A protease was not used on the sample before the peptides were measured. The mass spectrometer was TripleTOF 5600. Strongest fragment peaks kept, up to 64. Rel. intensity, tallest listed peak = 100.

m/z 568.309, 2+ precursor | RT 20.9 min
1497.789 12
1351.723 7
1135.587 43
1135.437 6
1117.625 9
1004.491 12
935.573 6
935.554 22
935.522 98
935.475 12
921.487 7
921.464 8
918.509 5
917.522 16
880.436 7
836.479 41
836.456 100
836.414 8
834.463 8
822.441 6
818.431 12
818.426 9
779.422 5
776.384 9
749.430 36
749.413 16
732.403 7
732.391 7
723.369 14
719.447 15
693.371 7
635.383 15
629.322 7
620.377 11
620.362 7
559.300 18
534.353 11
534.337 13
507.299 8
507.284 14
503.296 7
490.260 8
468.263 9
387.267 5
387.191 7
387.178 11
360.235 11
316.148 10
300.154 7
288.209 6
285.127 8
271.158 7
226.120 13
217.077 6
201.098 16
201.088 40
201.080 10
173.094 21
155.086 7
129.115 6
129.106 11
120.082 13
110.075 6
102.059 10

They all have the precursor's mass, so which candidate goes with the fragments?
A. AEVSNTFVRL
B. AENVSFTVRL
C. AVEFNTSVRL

Choose A, AEVSNTFVRL. Matches among the b and y ions: 10 for A, 5 for B and 3 for C.

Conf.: confident
Explained peaks: immonium F = 120.08, a2 = 173.09, b2 = 201.09, b3 = 300.15, internal EVS = 316.15, b4 = 387.19, y3 = 387.27, y8^2 = 468.26, y4 = 534.34, parent-H2O^2 = 559.30, y5 = 635.38, y6-NH3 = 732.40, y6 = 749.43, y7-H2O = 818.43, y7 = 836.46, y8-H2O = 917.52, y8-NH3 = 918.51, y8 = 935.52, b9 = 1004.49